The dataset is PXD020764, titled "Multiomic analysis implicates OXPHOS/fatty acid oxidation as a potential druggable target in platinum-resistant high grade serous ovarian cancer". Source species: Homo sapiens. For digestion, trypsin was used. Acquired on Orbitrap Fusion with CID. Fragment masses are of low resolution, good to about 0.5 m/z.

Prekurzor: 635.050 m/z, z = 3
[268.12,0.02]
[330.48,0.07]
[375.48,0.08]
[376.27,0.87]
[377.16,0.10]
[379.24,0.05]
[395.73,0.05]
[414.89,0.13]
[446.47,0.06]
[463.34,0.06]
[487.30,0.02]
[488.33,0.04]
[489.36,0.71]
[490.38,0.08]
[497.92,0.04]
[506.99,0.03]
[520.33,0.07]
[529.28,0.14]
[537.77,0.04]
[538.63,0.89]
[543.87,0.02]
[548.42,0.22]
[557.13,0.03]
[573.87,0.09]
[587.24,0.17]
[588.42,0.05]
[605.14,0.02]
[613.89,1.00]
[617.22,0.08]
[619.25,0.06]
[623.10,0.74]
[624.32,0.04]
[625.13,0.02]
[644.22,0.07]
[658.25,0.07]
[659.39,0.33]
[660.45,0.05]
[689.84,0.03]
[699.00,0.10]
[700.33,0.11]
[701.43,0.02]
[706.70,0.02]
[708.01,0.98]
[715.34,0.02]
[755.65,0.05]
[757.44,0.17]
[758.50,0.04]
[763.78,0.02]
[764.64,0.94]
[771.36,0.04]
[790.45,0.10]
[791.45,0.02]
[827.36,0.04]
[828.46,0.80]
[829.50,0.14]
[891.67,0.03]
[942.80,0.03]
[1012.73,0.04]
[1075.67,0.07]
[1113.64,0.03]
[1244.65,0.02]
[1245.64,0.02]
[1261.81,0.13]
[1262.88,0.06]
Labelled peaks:
376.27	y1
377.16	y1 iso1
395.73	y4^2+
414.89	b6^2+
463.34	b7^2+
489.36	y2
490.38	y2 iso1
497.92	b8-18^2+
506.99	b8^2+
529.28	y7-18^2+
538.63	y7^2+
548.42	b9-18^2+
573.87	y8^2+
613.89	b10-18^2+
623.10	b10^2+
644.22	b4
659.39	y3
660.45	y3 iso1
699.00	b11-18^2+
708.01	b11^2+
757.44	b5
758.50	b5 iso1
764.64	b12^2+
790.45	y4
791.45	y4 iso1
828.46	b6
829.50	b6 iso1
891.67	y5
1075.67	y7
1113.64	b9
1244.65	b10
1245.64	b10 iso1
Leading candidate: (tmt)-EITALAPSTMK(ac)IK(tmt)
Estimated confidence: 0.99
PTMs: a TMT 6/10/11-plex tag on the N-terminus, acetylation on K11 and a TMT 6/10/11-plex tag on K13
Chemical formula: C80[13C]8H153N17[15N]2O24S
Explained intensity: 85%
Cleavages seen: 9 of 12
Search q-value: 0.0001
Order not shown by the fragments: E1-A4